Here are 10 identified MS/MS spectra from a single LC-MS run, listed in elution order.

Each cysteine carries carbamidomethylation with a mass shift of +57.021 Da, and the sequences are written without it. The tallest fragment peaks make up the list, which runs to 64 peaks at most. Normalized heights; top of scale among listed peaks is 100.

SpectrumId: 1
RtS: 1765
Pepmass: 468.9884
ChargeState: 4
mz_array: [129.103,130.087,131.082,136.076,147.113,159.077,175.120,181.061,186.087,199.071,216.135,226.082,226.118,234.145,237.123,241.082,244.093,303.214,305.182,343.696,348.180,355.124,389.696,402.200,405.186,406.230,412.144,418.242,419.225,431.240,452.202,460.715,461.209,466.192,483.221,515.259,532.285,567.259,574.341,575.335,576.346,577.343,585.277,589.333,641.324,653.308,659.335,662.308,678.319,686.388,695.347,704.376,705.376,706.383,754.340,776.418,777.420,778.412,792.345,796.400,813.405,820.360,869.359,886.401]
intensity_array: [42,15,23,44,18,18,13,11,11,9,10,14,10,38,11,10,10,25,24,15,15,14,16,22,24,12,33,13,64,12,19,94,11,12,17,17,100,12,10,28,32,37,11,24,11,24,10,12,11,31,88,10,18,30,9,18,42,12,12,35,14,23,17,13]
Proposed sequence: EENGVKDDKATPGINASK - good
Molecular formula: C77H129N23O31 | From protein: Exo-poly-alpha-D-galacturonosidase (PBR_0309, D8E084)
Assignments: 129.103 y_1-H2O, 130.087 y_1-NH3, 147.113 y_1, 216.135 y_2-H2O, 234.145 y_2, 241.082 b_2-H2O, 305.182 y_3, 343.696 y_7++, 355.124 b_3-H2O, 402.200 y_4-NH3, 412.144 b_4-H2O, 419.225 y_4, 585.277 b_11-H2O++, 589.333 y_6, 662.308 b_13-H2O++, 686.388 y_7, 754.340 b_7-H2O, 869.359 b_8-H2O

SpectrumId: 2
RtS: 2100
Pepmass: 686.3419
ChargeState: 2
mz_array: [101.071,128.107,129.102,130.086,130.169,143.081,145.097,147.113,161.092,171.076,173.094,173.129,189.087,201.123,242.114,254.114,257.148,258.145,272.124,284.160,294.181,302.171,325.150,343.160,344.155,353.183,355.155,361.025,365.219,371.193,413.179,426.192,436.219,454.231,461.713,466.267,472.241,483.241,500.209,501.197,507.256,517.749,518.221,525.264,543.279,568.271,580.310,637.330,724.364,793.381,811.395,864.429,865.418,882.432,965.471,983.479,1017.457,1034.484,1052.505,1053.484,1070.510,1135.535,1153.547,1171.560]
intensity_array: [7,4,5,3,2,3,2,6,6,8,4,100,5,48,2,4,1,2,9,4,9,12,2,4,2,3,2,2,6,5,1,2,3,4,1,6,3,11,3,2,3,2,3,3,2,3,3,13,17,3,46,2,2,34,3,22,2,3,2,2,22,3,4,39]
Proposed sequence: TVTSTASSGNTAFK - firm
Molecular formula: C57H94N16O23 | From protein: Gliding motility protein SprA N-terminal domain-containing protein (PBR_1757, D8DYD6)
Assignments: 129.102 y_1-H2O, 130.086 y_1-NH3, 145.097 internal TA-CO, 147.113 y_1, 161.092 internal TS-CO, 171.076 internal TS-H2O, 173.094 internal TA, 173.129 a_2, 189.087 internal TS, 201.123 b_2, 284.160 b_3-H2O, 294.181 y_2, 302.171 b_3, 344.155 internal GNTA, 365.219 y_3, 371.193 b_4-H2O, 466.267 y_4, 472.241 b_5-H2O, 483.241 y_10-H2O++, 543.279 b_6-H2O, 580.310 y_5, 637.330 y_6, 724.364 y_7, 793.381 y_8-H2O, 811.395 y_8, 864.429 y_9-H2O, 882.432 y_9, 965.471 y_10-H2O, 983.479 y_10, 1052.505 y_11-H2O, 1053.484 y_11-NH3, 1070.510 y_11, 1153.547 y_12-H2O, 1171.560 y_12

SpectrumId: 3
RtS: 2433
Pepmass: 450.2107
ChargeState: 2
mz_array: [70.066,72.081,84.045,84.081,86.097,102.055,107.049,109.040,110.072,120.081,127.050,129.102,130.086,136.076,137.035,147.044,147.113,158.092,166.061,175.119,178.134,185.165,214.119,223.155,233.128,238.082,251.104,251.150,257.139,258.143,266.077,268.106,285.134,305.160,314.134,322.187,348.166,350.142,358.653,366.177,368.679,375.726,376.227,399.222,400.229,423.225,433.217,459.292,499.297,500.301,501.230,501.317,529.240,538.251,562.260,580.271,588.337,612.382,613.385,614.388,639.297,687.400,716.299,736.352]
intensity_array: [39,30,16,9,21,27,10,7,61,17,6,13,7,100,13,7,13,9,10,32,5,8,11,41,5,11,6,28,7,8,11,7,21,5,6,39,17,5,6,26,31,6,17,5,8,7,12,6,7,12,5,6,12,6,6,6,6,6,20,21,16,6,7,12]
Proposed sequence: YPTDFEK - firm
Molecular formula: C42H58N8O14 | From protein: Endopeptidase PepO (pepO, D8DUH8)
Assignments: 70.066 Imm-P, 84.045 Imm-E-H2O, 84.081 Imm-K-NH3, 102.055 Imm-E, 120.081 Imm-F, 129.102 y_1-H2O, 130.086 y_1-NH3, 136.076 Imm-Y, 147.113 y_1, 233.128 a_2, 258.143 y_2-H2O, 314.134 internal PTD, 368.679 y_6++, 423.225 y_3, 538.251 y_4, 639.297 y_5, 736.352 y_6

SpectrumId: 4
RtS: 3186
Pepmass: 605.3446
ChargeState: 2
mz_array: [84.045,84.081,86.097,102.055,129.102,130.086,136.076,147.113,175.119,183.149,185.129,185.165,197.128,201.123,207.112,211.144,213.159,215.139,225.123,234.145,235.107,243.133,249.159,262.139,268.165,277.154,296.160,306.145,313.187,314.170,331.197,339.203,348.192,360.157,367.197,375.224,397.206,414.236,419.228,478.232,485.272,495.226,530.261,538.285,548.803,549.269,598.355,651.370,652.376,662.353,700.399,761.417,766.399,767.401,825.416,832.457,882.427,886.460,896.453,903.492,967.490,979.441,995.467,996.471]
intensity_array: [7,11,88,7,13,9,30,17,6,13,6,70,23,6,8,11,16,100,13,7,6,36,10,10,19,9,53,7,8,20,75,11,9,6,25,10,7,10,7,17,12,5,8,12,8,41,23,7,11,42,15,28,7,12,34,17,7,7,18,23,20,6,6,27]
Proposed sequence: LPLADPTLNQK - good
Molecular formula: C54H92N14O17 | From protein: Uridine phosphorylase (udp, D8DYI9)
Assignments: 84.045 Imm-Q-NH3, 84.081 Imm-K-NH3, 86.097 Imm-L/I, 129.102 y_1-H2O, 130.086 y_1-NH3, 147.113 y_1, 183.149 a_2, 211.144 b_2, 485.272 y_4-NH3, 548.803 y_10++, 700.399 y_6, 886.460 y_8

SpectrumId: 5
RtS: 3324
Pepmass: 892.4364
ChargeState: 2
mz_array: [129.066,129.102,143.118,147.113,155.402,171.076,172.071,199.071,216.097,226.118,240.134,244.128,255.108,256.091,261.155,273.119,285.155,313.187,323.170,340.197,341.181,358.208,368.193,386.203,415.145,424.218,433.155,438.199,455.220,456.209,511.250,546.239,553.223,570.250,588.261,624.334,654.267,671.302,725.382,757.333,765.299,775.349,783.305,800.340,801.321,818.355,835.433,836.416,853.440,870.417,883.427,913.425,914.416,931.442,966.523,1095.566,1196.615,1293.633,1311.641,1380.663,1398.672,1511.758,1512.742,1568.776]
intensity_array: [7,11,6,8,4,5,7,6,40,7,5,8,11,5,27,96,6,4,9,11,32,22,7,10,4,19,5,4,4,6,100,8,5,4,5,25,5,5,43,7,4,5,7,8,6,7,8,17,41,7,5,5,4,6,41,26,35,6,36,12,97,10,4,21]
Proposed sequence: TNGLSDTEIQTISYNK - firm
Molecular formula: C75H122N20O30 | From protein: Putative immunoreactive 84kD antigen PG93 (PBR_0077, D8DXP4)
Assignments: 129.102 y_1-H2O, 147.113 y_1, 172.071 internal NG, 199.071 b_2-NH3, 216.097 b_2, 244.128 y_2-NH3, 255.108 b_3-H2O, 256.091 b_3-NH3, 261.155 y_2, 273.119 b_3, 285.155 internal NGL, 358.208 a_4, 368.193 b_4-H2O, 386.203 b_4, 424.218 y_3, 433.155 internal SDTE, 455.220 b_5-H2O, 456.209 b_5-NH3, 511.250 y_4, 570.250 b_6-H2O, 588.261 b_6, 624.334 y_5, 671.302 b_7-H2O, 725.382 y_6, 800.340 b_8-H2O, 801.321 b_8-NH3, 818.355 b_8, 835.433 y_7-H2O, 836.416 y_7-NH3, 853.440 y_7, 883.427 precursor-H2O++, 913.425 b_9-H2O, 914.416 b_9-NH3, 931.442 b_9, 966.523 y_8, 1095.566 y_9, 1196.615 y_10, 1293.633 y_11-H2O, 1311.641 y_11, 1380.663 y_12-H2O, 1398.672 y_12, 1511.758 y_13, 1568.776 y_14

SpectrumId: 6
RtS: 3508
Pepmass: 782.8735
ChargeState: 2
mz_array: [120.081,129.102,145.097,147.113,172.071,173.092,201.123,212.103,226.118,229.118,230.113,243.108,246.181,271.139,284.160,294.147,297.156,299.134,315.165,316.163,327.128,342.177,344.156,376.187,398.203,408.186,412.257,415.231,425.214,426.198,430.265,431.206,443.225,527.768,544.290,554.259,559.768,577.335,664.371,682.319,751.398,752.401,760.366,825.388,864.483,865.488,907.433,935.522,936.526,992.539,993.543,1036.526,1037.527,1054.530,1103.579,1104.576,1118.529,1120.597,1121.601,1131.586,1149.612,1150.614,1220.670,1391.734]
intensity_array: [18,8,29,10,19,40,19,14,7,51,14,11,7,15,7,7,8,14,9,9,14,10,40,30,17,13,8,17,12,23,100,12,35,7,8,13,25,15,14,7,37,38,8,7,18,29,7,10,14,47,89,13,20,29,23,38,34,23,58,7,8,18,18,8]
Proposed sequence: VEFAPNFTDIHM[+15.9949]K - firm
Molecular formula: C71H105N17O21S | From protein: Exo-poly-alpha-D-galacturonosidase (PBR_0309, D8E084)
Assignments: 120.081 Imm-F, 129.102 y_1-H2O, 147.113 y_1, 201.123 a_2, 229.118 b_2, 294.147 y_2, 376.187 b_3, 431.206 y_3, 527.768 y_9-CH4SO++, 544.290 y_4, 559.768 y_9++, 760.366 y_6, 907.433 y_7, 1054.530 y_9-CH4SO, 1118.529 y_9
Further peaks fit a co-eluting peptide: TAGNVQGAISSFPSVK, charge 2, m/z 781.91; its peaks: 173.092 b_2, 230.113 b_3, 246.181 y_2, 344.156 b_4, 430.265 y_4, 443.225 b_5, 577.335 y_5, 751.398 y_7, 864.483 y_8, 935.522 y_9, 992.539 y_10, 1120.597 y_11

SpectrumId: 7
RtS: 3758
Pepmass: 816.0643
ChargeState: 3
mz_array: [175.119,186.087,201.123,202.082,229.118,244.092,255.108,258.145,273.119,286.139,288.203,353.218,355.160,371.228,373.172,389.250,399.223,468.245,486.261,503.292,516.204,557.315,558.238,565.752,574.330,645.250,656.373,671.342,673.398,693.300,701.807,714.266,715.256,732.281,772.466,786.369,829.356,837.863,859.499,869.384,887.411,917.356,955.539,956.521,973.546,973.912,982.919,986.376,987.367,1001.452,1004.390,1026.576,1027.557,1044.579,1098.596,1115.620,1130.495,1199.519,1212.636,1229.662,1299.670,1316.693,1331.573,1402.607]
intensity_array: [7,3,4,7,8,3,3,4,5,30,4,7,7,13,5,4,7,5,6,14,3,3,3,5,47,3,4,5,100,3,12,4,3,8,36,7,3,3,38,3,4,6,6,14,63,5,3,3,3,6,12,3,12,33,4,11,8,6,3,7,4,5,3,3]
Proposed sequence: IDGLSGGADTNESNAANSVVANTLR - firm
Molecular formula: C98H164N32O41 | From protein: Outer membrane protein (PBR_0606, D8DZK0)
Assignments: 175.119 y_1, 186.087 internal NA, 201.123 a_2, 202.082 internal SN, 229.118 b_2, 244.092 internal NE, 255.108 internal SNA-H2O, 258.145 a_3, 273.119 internal SNA, 286.139 b_3, 288.203 y_2, 371.228 a_4, 373.172 internal DGLS, 389.250 y_3, 399.223 b_4, 468.245 b_5-H2O, 486.261 b_5, 503.292 y_4, 574.330 y_5, 656.373 y_6-NH3, 671.342 b_8, 673.398 y_6, 772.466 y_7, 786.369 b_9, 859.499 y_8, 887.411 b_10, 955.539 y_9-H2O, 956.521 y_9-NH3, 973.546 y_9, 1001.452 b_11, 1026.576 y_10-H2O, 1027.557 y_10-NH3, 1044.579 y_10, 1098.596 y_11-NH3, 1115.620 y_11, 1130.495 b_12, 1199.519 b_13-H2O, 1212.636 y_12-NH3, 1229.662 y_12, 1299.670 y_13-NH3, 1316.693 y_13, 1331.573 b_14, 1402.607 b_15

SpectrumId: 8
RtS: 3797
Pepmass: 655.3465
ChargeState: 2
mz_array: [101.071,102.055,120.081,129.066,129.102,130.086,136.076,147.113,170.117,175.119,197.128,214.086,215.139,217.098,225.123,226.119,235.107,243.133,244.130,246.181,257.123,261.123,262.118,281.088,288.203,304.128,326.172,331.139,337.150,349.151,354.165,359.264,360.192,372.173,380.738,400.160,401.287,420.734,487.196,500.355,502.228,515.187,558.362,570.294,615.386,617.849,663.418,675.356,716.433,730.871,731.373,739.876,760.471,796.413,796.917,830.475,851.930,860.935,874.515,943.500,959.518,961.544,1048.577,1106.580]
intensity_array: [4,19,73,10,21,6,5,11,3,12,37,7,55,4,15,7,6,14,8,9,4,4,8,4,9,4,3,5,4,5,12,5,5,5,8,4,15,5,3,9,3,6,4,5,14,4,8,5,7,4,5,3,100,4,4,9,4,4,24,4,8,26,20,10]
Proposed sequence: GGFSSNPYVIIR - firm
Molecular formula: C60H92N16O17 | From protein: Branched-chain-amino-acid aminotransferase (ilvE, D8DVK1)
Assignments: 120.081 Imm-F, 136.076 Imm-Y, 175.119 y_1, 217.098 internal FS-H2O, 235.107 internal FS, 261.123 internal PY, 262.118 b_3, 288.203 y_2, 331.139 b_4-H2O, 349.151 b_4, 360.192 internal PYV, 380.738 y_6++, 401.287 y_3, 500.355 y_4, 663.418 y_5, 760.471 y_6, 874.515 y_7, 961.544 y_8, 1048.577 y_9
Further peaks fit a co-eluting peptide: EIELEDKFENTGAQLVK, charge 3, m/z 655.00; its peaks: 147.113 y_1, 243.133 b_2, 246.181 y_2, 359.264 y_3, 372.173 b_3, 558.362 y_5, 615.386 y_6, 716.433 y_7, 830.475 y_8, 959.518 y_9, 1106.580 y_10

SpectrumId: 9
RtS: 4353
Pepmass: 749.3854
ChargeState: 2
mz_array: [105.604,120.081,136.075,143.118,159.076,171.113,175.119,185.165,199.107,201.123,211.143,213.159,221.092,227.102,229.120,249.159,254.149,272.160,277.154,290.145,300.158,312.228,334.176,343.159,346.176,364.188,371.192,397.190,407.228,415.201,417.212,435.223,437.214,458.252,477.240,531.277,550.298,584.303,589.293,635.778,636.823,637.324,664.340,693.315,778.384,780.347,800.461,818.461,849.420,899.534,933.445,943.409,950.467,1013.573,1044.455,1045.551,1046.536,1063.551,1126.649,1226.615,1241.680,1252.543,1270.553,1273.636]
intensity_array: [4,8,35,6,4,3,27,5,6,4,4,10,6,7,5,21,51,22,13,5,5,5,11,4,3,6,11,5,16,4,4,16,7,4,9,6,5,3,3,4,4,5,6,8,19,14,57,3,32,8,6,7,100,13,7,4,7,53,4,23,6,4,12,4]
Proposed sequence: ASLYITANNLFDR - firm
Molecular formula: C67H104N18O21 | From protein: TonB-dependent receptor (PBR_1563, D8DTX7)
Assignments: 120.081 Imm-F, 136.075 Imm-Y, 159.076 b_2, 175.119 y_1, 201.123 internal SL, 249.159 internal LY-CO, 254.149 b_3-H2O, 272.160 b_3, 277.154 internal LY, 290.145 y_2, 346.176 internal SLY-H2O, 364.188 internal SLY, 407.228 a_4, 417.212 b_4-H2O, 435.223 b_4, 437.214 y_3, 550.298 y_4, 664.340 y_5, 778.384 y_6, 849.420 y_7, 933.445 y_8-NH3, 950.467 y_8, 1063.551 y_9, 1226.615 y_10
Further peaks fit a co-eluting peptide: YGLVPMSVMPETYSSENTSR, charge 3, m/z 750.01; its peaks: 221.092 b_2, 334.176 b_3, 477.240 y_4, 693.315 y_6, 780.347 y_7, 943.409 y_8, 1044.455 y_9, 1270.553 y_11

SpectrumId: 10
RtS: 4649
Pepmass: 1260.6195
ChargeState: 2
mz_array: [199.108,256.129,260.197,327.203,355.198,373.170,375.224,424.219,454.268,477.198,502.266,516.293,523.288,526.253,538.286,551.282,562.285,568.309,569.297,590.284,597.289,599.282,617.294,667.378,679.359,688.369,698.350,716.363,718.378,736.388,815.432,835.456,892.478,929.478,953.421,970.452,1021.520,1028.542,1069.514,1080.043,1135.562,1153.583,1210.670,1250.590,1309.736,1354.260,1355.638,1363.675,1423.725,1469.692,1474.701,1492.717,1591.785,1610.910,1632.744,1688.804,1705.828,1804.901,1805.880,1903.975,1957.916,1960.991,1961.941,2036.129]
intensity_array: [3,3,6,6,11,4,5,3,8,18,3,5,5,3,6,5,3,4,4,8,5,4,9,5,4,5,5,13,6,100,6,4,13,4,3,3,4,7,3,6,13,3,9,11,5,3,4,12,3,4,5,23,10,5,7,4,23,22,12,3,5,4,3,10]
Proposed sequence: VDFPTGVVNVELDNEGVPTYDIK - good
Molecular formula: C113H174N26O39 | From protein: Putative fructokinase (PBR_2406, D8DUL3)
Assignments: 199.108 internal PT, 256.129 internal PTG, 260.197 y_2, 355.198 internal PTGV, 375.224 y_3, 454.268 internal PTGVV, 477.198 internal PTYD, 538.286 y_4, 568.309 internal PTGVVN, 590.284 internal PTYDI, 599.282 b_6-H2O, 617.294 b_6, 688.369 a_7, 698.350 b_7-H2O, 716.363 b_7, 718.378 y_6-H2O, 736.388 y_6, 815.432 b_8, 835.456 y_7, 892.478 y_8, 929.478 b_9, 1021.520 y_9, 1028.542 b_10, 1080.043 y_20++, 1135.562 y_10, 1153.583 y_21++, 1250.590 y_11, 1363.675 y_12, 1474.701 y_13-H2O, 1492.717 y_13, 1591.785 y_14, 1688.804 y_15-NH3, 1705.828 y_15, 1804.901 y_16, 1903.975 y_17, 1960.991 y_18
Further peaks fit a co-eluting peptide: SGVEIPAGSITTVVPTDLAVSPSPVK, charge 2, m/z 1261.19; its peaks: 373.170 b_4, 1210.670 y_12, 1309.736 y_13, 1610.910 y_16, 2036.129 y_21

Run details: Species sampled: Segatella baroniae B14. Experimental condition: strain: B14; material: cells; medium: M2-B. Proteins were digested with trypsin. Instrument: Q Exactive HF (fragmentation by HCD).